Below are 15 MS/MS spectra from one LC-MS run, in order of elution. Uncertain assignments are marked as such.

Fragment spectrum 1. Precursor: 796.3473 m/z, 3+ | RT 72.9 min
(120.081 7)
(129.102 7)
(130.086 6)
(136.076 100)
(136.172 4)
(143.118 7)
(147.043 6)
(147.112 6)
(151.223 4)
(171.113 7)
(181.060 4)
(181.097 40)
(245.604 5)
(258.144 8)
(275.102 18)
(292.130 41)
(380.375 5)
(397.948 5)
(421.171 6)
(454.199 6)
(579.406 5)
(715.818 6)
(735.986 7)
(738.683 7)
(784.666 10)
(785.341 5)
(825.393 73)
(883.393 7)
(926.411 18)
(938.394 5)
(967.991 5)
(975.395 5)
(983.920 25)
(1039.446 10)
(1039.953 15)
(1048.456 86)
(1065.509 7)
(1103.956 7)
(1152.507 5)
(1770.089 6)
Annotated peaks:
- 136.076: imm(Y)
- 1048.456: y17 2+
- 825.393: y13 2+
- 292.130: b2
- 983.920: y16 2+
- 926.411: y15 2+
- 275.102: b2-NH3
- 1039.953: y17-NH3 2+
- 1039.446: y17-H2O 2+
- 258.144: y2-NH3
- 1103.956: y18-NH3 2+
- 129.102: y1-H2O
- 1065.509: y8
- 147.112: y1
- 130.086: y1-NH3
- 421.171: b3
Match: YQEDSDPERSDYEEQQLQK
Chance of being right: 90%
Mods: none; Backbone bonds with an ion: 6 of 18; Protein's organism: Homo sapiens; Order taken from the database: Y1-Q2, S5-D6, P7-D11, Y12-Q18

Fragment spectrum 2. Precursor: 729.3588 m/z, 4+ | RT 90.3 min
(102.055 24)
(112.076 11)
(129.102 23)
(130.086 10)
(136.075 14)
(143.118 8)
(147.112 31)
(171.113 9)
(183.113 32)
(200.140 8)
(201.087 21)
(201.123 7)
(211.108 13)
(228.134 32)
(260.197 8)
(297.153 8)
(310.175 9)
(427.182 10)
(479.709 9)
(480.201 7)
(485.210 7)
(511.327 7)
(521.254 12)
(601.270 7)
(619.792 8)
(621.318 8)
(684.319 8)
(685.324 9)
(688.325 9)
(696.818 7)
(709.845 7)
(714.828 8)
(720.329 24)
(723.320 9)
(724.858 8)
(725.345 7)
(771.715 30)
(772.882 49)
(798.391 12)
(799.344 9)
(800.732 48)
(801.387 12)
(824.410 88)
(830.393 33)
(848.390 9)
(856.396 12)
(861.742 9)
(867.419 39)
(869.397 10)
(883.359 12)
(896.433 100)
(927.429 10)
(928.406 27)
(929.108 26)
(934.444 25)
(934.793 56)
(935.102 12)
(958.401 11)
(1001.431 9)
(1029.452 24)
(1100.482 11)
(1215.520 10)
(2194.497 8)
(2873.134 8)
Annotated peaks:
- 896.433: y25 3+
- 824.410: y23 3+
- 772.882: y14 2+
- 800.732: y22 3+
- 867.419: y24 3+
- 830.393: y15 2+
- 228.134: b2
- 147.112: y1
- 771.715: y21 3+
- 934.444: y26 3+
- 102.055: imm(E)
- 129.102: y1-H2O
- 201.087: int. EA
- 211.108: b2-NH3
- 130.086: y1-NH3
- 427.182: b4-NH3
- 171.113: int. GL
- 200.140: a2
- 297.153: b3-H2O
- 260.197: y2
- 143.118: int. GL-CO
- 619.792: b12-NH3 2+
- 724.858: precursor-H2O 4+
Match: LNSEASPSREAIN[Deamidated]GQREDTGDQQGLLK
Chance of being right: 90%
Mods: deamidation on N13; Backbone bonds with an ion: 10 of 26; Protein's organism: Homo sapiens; Order taken from the database: P7-I12, G14-L25

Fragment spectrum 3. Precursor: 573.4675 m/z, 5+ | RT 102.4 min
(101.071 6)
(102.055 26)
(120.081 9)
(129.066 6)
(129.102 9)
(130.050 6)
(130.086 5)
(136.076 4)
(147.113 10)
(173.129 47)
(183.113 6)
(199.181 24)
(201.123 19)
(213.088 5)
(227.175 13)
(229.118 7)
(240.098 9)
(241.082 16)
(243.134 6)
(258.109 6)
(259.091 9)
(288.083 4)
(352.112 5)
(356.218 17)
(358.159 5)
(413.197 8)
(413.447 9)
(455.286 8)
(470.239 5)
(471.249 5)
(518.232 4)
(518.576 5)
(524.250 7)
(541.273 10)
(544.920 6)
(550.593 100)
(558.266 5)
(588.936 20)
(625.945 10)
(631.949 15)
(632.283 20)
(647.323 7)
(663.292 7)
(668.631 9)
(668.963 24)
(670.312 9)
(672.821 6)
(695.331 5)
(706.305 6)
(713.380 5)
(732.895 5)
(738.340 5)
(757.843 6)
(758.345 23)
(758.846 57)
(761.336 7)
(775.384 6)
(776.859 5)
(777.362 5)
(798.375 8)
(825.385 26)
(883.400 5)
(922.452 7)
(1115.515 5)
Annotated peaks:
- 550.593: y14 3+
- 825.385: y14 2+
- 102.055: imm(E)
- 199.181: a2
- 588.936: y15 3+
- 632.283: y16 3+ M+1
- 356.218: b3
- 631.949: y16 3+
- 227.175: b2
- 147.113: y1
- 129.102: y1-H2O
- 455.286: b4
- 524.250: y9 2+
- 101.071: imm(Q)
- 695.331: y12 2+
- 130.086: y1-NH3
- 471.249: int. IEVE
- 777.362: y13 2+ M+1
- 358.159: int. EVE
- 776.859: y13 2+
- 136.076: imm(Y)
Match: IIEVEEEQEDPYLNDRC[Carbamidomethyl]RGGGPC[Carbamidomethyl]K
Chance of being right: 99%
Mods: carbamidomethylation on C17 and carbamidomethylation on C23; Backbone bonds with an ion: 10 of 23; Protein's organism: Homo sapiens; Order taken from the database: E5-Q8, L13-D15, R16-C23
Further peaks fit a co-eluting peptide: RDPTAEQFQEELEK/3 at m/z 573.95, with b4 470.239, b5 541.273, y5 647.323, b6 670.312, y6 775.384, b7 798.375, y7 922.452

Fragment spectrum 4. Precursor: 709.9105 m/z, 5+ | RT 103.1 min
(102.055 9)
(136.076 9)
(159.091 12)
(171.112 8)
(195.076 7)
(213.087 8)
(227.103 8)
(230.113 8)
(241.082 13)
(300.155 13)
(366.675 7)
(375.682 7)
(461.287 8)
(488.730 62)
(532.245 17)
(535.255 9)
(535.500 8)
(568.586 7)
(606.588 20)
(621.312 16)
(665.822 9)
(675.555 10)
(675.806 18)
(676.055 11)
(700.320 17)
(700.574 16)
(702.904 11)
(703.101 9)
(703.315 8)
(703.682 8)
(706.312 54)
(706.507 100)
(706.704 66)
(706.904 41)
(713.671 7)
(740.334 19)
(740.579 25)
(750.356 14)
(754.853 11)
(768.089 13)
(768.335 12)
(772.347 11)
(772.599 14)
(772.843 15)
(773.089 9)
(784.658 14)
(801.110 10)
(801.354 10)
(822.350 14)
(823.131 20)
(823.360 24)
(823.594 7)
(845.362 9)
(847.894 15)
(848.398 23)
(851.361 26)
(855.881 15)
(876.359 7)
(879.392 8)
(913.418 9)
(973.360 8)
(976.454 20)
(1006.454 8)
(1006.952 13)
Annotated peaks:
- 706.507: precursor-NH3 5+
- 706.704: precursor-NH3 5+ M+1
- 488.730: y8 2+
- 706.312: precursor-H2O 5+
- 706.904: precursor-NH3 5+ M+2
- 976.454: y8
- 532.245: y9 2+
- 621.312: y5
- 855.881: y15 2+
- 750.356: y6
- 241.082: b2-H2O
- 136.076: imm(Y)
- 665.822: y12 2+
- 102.055: a1
- 461.287: y4
- 879.392: y7
- 375.682: y6 2+
- 366.675: y6-H2O 2+
Match: Q[Deamidated]ESDQC[Carbamidomethyl]VMEVSDRRNC[Carbamidomethyl]GYPGISPEEC[Carbamidomethyl]ASRK
Chance of being right: 50%
Close rivals: QESDQC[Carbamidomethyl]VMEVSDRRN[Deamidated]C[Carbamidomethyl]GYPGISPEEC[Carbamidomethyl]ASRK (confidence 30%); QESDQ[Deamidated]C[Carbamidomethyl]VMEVSDRRNC[Carbamidomethyl]GYPGISPEEC[Carbamidomethyl]ASRK (confidence 10%)
Positional isomers that this scan does not fully resolve.
Protein's organism: Homo sapiens

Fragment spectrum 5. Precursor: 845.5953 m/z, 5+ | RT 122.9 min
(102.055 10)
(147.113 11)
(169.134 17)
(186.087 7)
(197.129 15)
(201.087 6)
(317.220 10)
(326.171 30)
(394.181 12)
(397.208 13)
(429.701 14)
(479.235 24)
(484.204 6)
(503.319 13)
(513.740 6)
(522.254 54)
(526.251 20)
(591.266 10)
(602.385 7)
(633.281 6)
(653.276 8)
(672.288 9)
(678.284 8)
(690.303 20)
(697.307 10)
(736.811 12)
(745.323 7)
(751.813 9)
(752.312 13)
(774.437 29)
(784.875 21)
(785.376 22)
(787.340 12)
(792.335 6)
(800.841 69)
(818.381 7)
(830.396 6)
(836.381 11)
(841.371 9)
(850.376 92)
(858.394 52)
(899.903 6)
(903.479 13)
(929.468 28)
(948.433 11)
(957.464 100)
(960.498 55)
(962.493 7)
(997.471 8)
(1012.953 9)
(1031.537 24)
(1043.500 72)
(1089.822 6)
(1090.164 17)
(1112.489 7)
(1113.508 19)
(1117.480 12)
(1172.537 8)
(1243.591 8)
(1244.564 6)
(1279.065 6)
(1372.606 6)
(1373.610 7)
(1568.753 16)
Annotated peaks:
- 957.464: b9
- 1043.500: y9
- 522.254: y9 2+
- 858.394: b8
- 326.171: int. PVE
- 929.468: a9
- 479.235: b9 2+
- 785.376: y14 2+ M+1
- 784.875: y14 2+
- 526.251: int. PVEAE
- 690.303: b6
- 1090.164: y29 3+ M+1
- 169.134: int. VP-CO
- 1568.753: y14
- 197.129: int. VP
- 429.701: b8 2+
- 397.208: int. EPAV
- 394.181: b7 2+
- 147.113: y1
- 591.266: y5
- 102.055: a1
- 672.288: b6-H2O
- 841.371: b8-NH3
- 653.276: int. PPEEAE
- 1172.537: y10
- 1243.591: y11
- 818.381: y7
- 1373.610: y12 M+1
- 201.087: int. EA
- 513.740: y9-NH3 2+
- 830.396: a8
- 1089.822: y29 3+
- 1279.065: b23 2+
- 1372.606: y12
- 484.204: int. PEEQ
Match: ERSTSEPAVPPEEAEPHTEPEEQVPVEAEPQNIEDEAK
Chance of being right: 90%
Mods: none; Backbone bonds with an ion: 13 of 37; Protein's organism: Homo sapiens; Order taken from the database: E1-E6, P10-Q23, P25-V26, P30-Q31, N32-I33, E34-A37

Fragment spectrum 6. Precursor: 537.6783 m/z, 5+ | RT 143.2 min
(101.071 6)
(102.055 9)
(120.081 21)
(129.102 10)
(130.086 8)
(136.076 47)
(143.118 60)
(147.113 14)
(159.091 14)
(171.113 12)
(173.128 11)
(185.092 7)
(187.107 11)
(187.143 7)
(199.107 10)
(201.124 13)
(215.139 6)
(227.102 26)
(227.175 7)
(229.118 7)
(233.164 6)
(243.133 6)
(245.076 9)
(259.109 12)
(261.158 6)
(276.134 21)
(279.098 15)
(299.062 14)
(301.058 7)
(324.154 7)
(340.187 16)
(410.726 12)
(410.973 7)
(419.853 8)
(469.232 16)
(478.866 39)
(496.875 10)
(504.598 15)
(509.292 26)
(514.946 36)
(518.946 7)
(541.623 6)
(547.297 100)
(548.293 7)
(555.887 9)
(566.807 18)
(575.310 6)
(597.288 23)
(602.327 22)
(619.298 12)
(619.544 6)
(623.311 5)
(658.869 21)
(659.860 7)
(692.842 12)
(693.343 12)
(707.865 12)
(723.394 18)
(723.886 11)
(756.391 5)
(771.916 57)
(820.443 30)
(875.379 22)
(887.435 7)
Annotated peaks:
- 547.297: y15 3+
- 143.118: a2
- 771.916: y14 2+
- 136.076: imm(Y)
- 514.946: y14 3+
- 820.443: y15 2+
- 227.102: int. PE
- 509.292: y9 2+
- 597.288: int. PELEQ
- 602.327: y11 2+
- 658.869: y12 2+
- 723.394: y13 2+
- 566.807: y10 2+
- 469.232: int. PELE
- 340.187: int. IPE
- 279.098: int. YD
- 147.113: y1
- 171.113: b2
- 199.107: int. PE-CO
- 129.102: y1-H2O
- 102.055: imm(E)
- 130.086: y1-NH3
- 324.154: int. PPE
- 243.133: int. EL
- 101.071: imm(Q)
- 215.139: int. EL-CO
Match: GIPELEQYDPPELADSSGRVVREK
Chance of being right: 90%
Mods: none; Backbone bonds with an ion: 9 of 23; Protein's organism: Homo sapiens; Order taken from the database: G1-I2, P3-D9, S16-E23

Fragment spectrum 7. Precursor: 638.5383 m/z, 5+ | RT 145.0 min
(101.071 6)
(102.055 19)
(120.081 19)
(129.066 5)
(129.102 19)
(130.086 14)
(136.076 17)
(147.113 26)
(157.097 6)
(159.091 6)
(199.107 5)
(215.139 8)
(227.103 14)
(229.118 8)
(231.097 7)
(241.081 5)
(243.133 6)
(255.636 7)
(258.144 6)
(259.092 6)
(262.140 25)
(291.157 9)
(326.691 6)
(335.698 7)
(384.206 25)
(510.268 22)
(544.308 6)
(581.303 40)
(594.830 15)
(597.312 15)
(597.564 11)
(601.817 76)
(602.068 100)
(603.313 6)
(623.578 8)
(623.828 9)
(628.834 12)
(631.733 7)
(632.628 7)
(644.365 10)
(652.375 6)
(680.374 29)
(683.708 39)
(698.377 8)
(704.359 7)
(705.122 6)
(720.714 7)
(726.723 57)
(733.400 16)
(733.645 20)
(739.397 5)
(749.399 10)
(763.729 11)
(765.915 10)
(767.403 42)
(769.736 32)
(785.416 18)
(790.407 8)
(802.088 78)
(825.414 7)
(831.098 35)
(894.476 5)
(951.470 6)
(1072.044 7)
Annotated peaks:
- 802.088: y21 3+
- 726.723: y19 3+
- 767.403: b7-H2O
- 581.303: b5-H2O
- 683.708: y18 3+
- 831.098: y22 3+
- 769.736: y20 3+
- 680.374: b6-H2O
- 147.113: y1
- 384.206: b7-H2O 2+
- 262.140: y2
- 510.268: b4-H2O
- 129.102: y1-H2O
- 102.055: a1
- 785.416: b7
- 136.076: imm(Y)
- 594.830: y10 2+
- 227.103: int. PE
- 130.086: y1-NH3
- 644.365: y11 2+
- 291.157: b5-H2O 2+
- 215.139: int. EL-CO
- 698.377: b6
- 231.097: a2
- 255.636: b4-H2O 2+
- 101.071: imm(Q)
- 951.470: b17 2+
- 258.144: int. AVS
- 544.308: y9 2+
- 259.092: b2
- 243.133: int. EL
- 199.107: int. PE-CO
- 129.066: int. GA
- 241.081: b2-H2O
Match: EELRAVSPEEGARVYSQVTVQRSLLEDK
Chance of being right: 90%
Mods: none; Backbone bonds with an ion: 11 of 27; Protein's organism: Homo sapiens; Order taken from the database: L3-V6, G11-Q17, V20-E26

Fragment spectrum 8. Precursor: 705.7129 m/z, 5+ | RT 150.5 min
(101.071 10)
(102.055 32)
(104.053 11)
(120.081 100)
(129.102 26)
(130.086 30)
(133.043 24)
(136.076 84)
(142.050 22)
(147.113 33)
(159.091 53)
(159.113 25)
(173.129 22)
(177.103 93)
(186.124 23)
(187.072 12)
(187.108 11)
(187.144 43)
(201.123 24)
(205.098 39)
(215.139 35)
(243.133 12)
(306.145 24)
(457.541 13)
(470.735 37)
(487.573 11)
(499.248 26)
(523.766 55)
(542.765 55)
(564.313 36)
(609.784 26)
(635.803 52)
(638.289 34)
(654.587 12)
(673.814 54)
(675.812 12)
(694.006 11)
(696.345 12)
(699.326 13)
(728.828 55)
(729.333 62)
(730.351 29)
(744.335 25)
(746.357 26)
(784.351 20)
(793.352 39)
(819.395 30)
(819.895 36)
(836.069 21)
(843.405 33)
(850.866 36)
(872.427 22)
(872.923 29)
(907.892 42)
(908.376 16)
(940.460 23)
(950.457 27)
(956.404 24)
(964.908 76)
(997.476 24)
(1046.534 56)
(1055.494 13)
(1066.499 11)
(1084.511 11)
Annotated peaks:
- 120.081: imm(F)
- 177.103: a2
- 136.076: imm(Y)
- 964.908: y17 2+
- 729.333: y6-NH3
- 728.828: y13 2+
- 542.765: y10 2+
- 159.091: imm(W)
- 635.803: y11 2+
- 907.892: y16 2+
- 205.098: b2
- 793.352: y14 2+
- 470.735: y8 2+
- 850.866: y15 2+
- 843.405: y7
- 147.113: y1
- 102.055: imm(E)
- 130.086: y1-NH3
- 746.357: y6
- 129.102: y1-H2O
- 499.248: y9 2+
- 609.784: b11-H2O 2+
- 306.145: b3
- 133.043: imm(C(cam))
- 997.476: y9
- 201.123: int. SI
- 956.404: y17-NH3 2+
- 186.124: y2-H2O
- 940.460: y8
- 173.129: int. SI-CO
- 784.351: y14-H2O 2+
- 1055.494: b10-H2O
- 187.072: int. GE
- 1066.499: y10-H2O
- 1084.511: y10
- 104.053: imm(M)
- 187.108: y2-NH3
Match: GFTMIGEHSIYC[Carbamidomethyl]TVNNDEGEWSGPPPEC[Carbamidomethyl]RGK
Chance of being right: 90%
Mods: carbamidomethylation on C12 and carbamidomethylation on C28; Backbone bonds with an ion: 14 of 30; Protein's organism: Homo sapiens; Order taken from the database: G1-F2, M4-V14, G19-E20, P26-G30

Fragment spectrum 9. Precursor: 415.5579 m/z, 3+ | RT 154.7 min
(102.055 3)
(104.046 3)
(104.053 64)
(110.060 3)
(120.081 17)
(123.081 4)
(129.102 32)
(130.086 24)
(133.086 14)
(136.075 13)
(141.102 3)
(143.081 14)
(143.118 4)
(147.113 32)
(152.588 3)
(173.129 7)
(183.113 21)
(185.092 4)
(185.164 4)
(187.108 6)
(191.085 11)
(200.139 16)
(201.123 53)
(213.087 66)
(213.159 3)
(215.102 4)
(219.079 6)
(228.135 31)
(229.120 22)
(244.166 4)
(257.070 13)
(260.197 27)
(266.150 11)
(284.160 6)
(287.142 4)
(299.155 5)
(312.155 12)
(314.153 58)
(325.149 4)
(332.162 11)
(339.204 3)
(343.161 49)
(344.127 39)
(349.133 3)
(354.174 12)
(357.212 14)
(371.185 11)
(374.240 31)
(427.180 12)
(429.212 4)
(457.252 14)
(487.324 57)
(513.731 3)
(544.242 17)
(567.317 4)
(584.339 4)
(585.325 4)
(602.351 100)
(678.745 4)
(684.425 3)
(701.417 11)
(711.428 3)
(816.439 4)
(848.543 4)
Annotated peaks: none
Match: unassigned

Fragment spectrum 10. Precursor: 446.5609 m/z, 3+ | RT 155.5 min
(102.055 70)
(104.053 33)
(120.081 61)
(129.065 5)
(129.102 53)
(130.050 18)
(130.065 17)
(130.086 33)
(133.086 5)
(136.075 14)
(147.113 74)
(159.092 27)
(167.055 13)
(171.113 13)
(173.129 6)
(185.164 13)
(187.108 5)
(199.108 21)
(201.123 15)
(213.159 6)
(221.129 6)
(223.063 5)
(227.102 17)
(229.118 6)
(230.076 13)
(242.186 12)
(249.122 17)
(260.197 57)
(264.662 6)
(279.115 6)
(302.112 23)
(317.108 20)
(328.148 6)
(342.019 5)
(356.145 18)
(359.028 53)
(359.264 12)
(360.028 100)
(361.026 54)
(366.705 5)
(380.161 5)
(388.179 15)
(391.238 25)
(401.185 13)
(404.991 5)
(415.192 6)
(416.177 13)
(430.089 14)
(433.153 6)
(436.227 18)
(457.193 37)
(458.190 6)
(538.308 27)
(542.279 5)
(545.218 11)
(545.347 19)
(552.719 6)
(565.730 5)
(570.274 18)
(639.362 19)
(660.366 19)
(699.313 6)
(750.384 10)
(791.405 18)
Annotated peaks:
- 147.113: y1
- 102.055: imm(E)
- 120.081: imm(F)
- 260.197: y2
- 129.102: y1-H2O
- 457.193: b4
- 104.053: imm(M)
- 130.086: y1-NH3
- 538.308: y4
- 391.238: y3
- 199.108: b2
- 639.362: y5
- 356.145: int. PEE
- 570.274: b5
- 171.113: a2
- 242.186: y2-H2O
- 750.384: y6-H2O
- 699.313: b6
- 328.148: b3
- 380.161: int. TFM
- 542.279: a5
Match: TPEELETFMLK
Chance of being right: 99%
Mods: none; Backbone bonds with an ion: 9 of 10; Protein's organism: Homo sapiens; Order taken from the database: T1-P2

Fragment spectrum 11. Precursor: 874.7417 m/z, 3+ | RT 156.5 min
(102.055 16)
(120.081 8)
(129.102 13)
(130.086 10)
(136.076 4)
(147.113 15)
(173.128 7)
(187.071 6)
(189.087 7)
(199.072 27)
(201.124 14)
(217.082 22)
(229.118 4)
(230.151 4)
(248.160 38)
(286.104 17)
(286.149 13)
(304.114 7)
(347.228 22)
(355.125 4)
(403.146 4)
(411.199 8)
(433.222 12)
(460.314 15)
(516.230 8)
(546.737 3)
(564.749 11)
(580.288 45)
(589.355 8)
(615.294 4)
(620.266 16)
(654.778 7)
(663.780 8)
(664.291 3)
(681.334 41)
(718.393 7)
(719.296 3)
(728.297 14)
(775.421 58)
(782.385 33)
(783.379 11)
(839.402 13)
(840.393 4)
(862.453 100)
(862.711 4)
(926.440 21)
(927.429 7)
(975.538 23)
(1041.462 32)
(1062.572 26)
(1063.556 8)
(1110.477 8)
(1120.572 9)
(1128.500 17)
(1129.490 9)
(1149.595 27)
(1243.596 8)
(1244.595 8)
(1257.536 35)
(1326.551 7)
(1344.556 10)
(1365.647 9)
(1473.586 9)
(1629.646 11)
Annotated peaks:
- 862.453: y8
- 775.421: y7
- 580.288: b4
- 681.334: b5
- 248.160: y2
- 1257.536: b11
- 782.385: b6
- 1041.462: b9
- 199.072: int. SE-H2O
- 1149.595: y11
- 1062.572: y10
- 975.538: y9
- 347.228: y3
- 217.082: int. SE
- 926.440: b8
- 286.104: int. SES-H2O
- 1128.500: b10
- 102.055: a1
- 620.266: b11-H2O 2+
- 147.113: y1
- 460.314: y4
- 728.297: b13-H2O 2+
- 201.124: int. SL
- 286.149: b2
- 839.402: b7
- 129.102: y1-H2O
- 433.222: b3
- 564.749: b10 2+
- 1629.646: b15-H2O
- 130.086: y1-NH3
- 1344.556: b12
- 1365.647: y13
- 1473.586: b13
- 1129.490: b21-H2O 2+
- 1110.477: b10-H2O
- 589.355: y5
- 120.081: imm(F)
- 411.199: b7-H2O 2+
- 663.780: b12-H2O 2+
- 304.114: int. SES
- 1326.551: b12-H2O
- 189.087: int. SE-CO
- 718.393: y6
- 173.128: int. SL-CO
- 187.071: int. GE
- 840.393: y16-NH3 2+
- 403.146: int. SGEE
- 230.151: y2-H2O
Match: [Acetyl]-SRFFTTGSDSESESSLSGEELVTK
Chance of being right: 99%
Mods: acetylation on the N-terminus; Backbone bonds with an ion: 22 of 23; Order taken from the database: S1-R2

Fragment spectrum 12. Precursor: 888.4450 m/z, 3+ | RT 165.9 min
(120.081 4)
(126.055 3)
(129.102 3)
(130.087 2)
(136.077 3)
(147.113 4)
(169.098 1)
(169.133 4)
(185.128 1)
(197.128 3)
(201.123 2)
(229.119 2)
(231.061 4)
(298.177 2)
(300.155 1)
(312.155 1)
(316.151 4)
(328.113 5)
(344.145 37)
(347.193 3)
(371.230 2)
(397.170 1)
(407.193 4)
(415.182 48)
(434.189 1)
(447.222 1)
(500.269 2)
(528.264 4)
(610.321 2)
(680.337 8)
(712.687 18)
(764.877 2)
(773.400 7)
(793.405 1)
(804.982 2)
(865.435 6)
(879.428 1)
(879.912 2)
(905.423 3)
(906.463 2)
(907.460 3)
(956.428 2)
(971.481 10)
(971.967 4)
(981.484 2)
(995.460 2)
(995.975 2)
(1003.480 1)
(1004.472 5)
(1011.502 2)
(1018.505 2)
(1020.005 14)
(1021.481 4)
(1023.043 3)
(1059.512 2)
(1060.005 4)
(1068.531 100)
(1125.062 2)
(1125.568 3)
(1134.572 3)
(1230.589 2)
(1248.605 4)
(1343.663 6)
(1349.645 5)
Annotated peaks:
- 1068.531: y21 2+
- 415.182: b4
- 344.145: b3
- 1020.005: y20 2+
- 971.481: y19 2+
- 865.435: y17 2+
- 147.113: y1
- 407.193: int. PPPD
- 1060.005: y21-NH3 2+
- 528.264: b5
- 231.061: b2
- 316.151: a3
- 120.081: imm(F)
- 129.102: y1-H2O
- 1125.568: y22 2+ M+1
- 136.077: imm(Y)
- 229.119: int. DL
- 1125.062: y22 2+
- 1059.512: y21-H2O 2+
- 201.123: int. DL-CO
- 130.087: y1-NH3
- 906.463: y9
- 1018.505: b20-H2O 2+
- 500.269: a5
- 610.321: y6
- 879.428: b17 2+
- 169.098: int. PA
- 300.155: int. DLA
- 185.128: int. LA
- 397.170: b4-H2O
Match: DDLAIPPPDYGAASRAFPAQTASGFK
Chance of being right: 90%
Mods: none; Backbone bonds with an ion: 10 of 25; Protein's organism: Homo sapiens; Order taken from the database: P8-D9, Y10-F17, P18-Q20, T21-F25

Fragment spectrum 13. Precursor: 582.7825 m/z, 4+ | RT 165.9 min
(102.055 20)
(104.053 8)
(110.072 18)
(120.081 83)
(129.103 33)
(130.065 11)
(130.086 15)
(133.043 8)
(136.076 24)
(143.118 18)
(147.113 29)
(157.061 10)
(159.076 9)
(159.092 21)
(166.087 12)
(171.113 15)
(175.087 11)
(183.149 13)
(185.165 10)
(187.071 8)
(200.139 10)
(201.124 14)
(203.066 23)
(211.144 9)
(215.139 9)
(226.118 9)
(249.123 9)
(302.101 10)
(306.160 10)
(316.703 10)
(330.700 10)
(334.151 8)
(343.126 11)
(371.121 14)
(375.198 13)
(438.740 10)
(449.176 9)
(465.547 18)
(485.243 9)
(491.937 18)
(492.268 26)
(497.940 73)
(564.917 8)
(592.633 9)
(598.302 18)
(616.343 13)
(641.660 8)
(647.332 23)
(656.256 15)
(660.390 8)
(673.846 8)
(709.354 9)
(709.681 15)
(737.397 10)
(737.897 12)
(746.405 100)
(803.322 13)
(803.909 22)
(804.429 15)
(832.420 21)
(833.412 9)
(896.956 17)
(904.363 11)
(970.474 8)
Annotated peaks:
- 746.405: y14 2+
- 120.081: imm(F)
- 497.940: y14 3+
- 129.103: y1-H2O
- 147.113: y1
- 203.066: b2
- 647.332: y17 3+
- 803.909: y15 2+
- 832.420: y8
- 159.092: imm(W)
- 102.055: imm(E)
- 110.072: imm(H)
- 598.302: y16 3+
- 896.956: y16 2+
- 130.086: y1-NH3
- 371.121: b4-H2O
- 375.198: y4
- 616.343: y6
- 737.897: y14-NH3 2+
- 737.397: y14-H2O 2+
- 485.243: y9 2+
- 159.076: int. GE-CO
- 709.354: y19 3+
- 187.071: int. GE
- 660.390: int. PGRVIH
Match: SN[Deamidated]GEFWDPGRVIHSELQGGNK
Chance of being right: 99%
Mods: deamidation on N2; Backbone bonds with an ion: 10 of 20; Protein's organism: Homo sapiens; Order taken from the database: S1-N2, G3-E4, P8-I12, S14-E15, L16-Q17, G18-N20

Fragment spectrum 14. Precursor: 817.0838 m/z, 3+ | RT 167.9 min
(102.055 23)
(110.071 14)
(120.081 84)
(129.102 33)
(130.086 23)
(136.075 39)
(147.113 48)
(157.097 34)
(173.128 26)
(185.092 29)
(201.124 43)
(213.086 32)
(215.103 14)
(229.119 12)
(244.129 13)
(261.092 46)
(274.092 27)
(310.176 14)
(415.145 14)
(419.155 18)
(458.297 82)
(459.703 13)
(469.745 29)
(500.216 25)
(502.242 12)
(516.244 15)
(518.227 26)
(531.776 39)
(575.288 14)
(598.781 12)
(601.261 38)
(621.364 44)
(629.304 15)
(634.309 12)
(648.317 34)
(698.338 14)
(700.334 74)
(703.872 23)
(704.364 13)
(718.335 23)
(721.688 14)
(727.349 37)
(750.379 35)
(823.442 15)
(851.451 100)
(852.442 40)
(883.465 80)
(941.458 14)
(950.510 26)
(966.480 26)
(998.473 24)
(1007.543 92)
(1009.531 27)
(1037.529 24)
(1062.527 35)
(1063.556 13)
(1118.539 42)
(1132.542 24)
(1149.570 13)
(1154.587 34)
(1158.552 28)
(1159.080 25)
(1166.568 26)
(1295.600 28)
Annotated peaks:
- 851.451: y7
- 1007.543: y9
- 120.081: imm(F)
- 458.297: y4
- 147.113: y1
- 621.364: y5
- 136.075: imm(Y)
- 648.317: b12 2+
- 1154.587: y10
- 129.102: y1-H2O
- 1295.600: b12
- 1166.568: b11
- 950.510: y8
- 1037.529: b10
- 102.055: imm(E)
- 130.086: y1-NH3
- 698.338: y12-NH3 2+
- 215.103: b2
- 575.288: b11-NH3 2+
- 1149.570: b11-NH3
- 244.129: a3
Match: VDGPAQRELAEEFGVTEYPTLK
Chance of being right: 90%
Mods: none; Backbone bonds with an ion: 10 of 21; Protein's organism: Homo sapiens; Order taken from the database: V1-D2, G3-A10, T16-E17, P19-L21

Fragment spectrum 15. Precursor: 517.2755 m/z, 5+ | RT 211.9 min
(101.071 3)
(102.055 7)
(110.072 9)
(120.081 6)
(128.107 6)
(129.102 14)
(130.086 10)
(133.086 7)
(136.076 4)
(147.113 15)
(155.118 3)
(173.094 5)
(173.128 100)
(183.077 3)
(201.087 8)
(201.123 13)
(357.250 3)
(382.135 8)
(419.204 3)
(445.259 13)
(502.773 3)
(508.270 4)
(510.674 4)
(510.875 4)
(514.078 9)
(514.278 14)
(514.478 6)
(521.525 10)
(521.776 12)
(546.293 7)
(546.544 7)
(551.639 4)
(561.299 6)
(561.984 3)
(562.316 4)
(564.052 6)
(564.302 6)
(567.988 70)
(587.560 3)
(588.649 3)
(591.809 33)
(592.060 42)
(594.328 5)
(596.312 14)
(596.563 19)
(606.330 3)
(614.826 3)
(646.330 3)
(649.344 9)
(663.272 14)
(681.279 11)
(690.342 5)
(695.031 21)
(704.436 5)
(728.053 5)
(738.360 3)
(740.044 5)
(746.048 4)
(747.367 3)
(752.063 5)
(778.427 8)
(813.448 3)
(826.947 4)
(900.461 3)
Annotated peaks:
- 173.128: a2
- 567.988: y15 3+
- 695.031: y18 3+
- 147.113: y1
- 129.102: y1-H2O
- 201.123: b2
- 445.259: y8 2+
- 130.086: y1-NH3
- 649.344: y17 3+
- 110.072: imm(H)
- 382.135: int. HED
- 201.087: int. EA
- 102.055: imm(E)
- 728.053: y19 3+
- 173.094: int. TA
- 183.077: int. EA-H2O
- 502.773: y9 2+
- 606.330: y16 3+
Match: SIEAVHEDIRVLSEDAIRTATEK
Chance of being right: 90%
Mods: none; Backbone bonds with an ion: 9 of 22; Protein's organism: Homo sapiens; Order taken from the database: S1-I2, E3-A4, I9-E14, A16-E22

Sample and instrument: The sample is from Homo sapiens. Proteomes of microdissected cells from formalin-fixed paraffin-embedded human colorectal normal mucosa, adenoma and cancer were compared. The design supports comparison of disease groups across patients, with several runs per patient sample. Peptides were produced with trypsin as the protease. Precursor fragmentation: HCD.